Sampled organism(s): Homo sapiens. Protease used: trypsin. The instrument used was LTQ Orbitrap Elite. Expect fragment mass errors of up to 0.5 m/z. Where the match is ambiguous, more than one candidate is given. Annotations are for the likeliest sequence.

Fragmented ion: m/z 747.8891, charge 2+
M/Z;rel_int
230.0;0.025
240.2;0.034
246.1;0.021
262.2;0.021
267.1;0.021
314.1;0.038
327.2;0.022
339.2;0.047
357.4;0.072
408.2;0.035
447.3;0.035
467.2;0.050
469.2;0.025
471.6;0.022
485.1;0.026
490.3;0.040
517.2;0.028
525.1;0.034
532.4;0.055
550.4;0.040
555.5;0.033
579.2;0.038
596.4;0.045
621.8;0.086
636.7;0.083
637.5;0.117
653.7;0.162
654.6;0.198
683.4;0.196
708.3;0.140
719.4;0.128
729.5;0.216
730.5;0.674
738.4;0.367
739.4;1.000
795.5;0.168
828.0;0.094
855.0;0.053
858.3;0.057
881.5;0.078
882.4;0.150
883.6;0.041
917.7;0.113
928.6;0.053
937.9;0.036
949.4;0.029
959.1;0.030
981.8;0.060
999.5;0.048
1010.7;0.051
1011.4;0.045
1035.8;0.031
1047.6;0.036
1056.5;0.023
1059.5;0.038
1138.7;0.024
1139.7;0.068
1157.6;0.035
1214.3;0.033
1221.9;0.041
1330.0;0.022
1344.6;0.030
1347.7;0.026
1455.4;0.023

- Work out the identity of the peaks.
  550.4 is y_5+; 637.5 is y_6+ +S; 708.3 is y_7+ +A; 795.5 is y_8+ +S; 882.4 is y_9+ +S; 1010.7 is y_10+ +Q; 1139.7 is y_11+ +E; 858.3 is b_8+; 1344.6 is b_13+; 532.4 is y_5-H2O+; 240.2 is b_2-NH3+; 339.2 is b_3-NH3+; 467.2 is b_4-H2O+; 596.4 is b_5-NH3+; 683.4 is b_6-NH3+; 928.6 is b_9-NH3+; 1056.5 is b_10-NH3+; 1157.6 is b_11-NH3+; 739.4 is prec-H2O++; 883.6 is y_9+ isotope

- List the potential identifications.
  QQVEQSSASQTGIK[Label:2H(4)] (99%)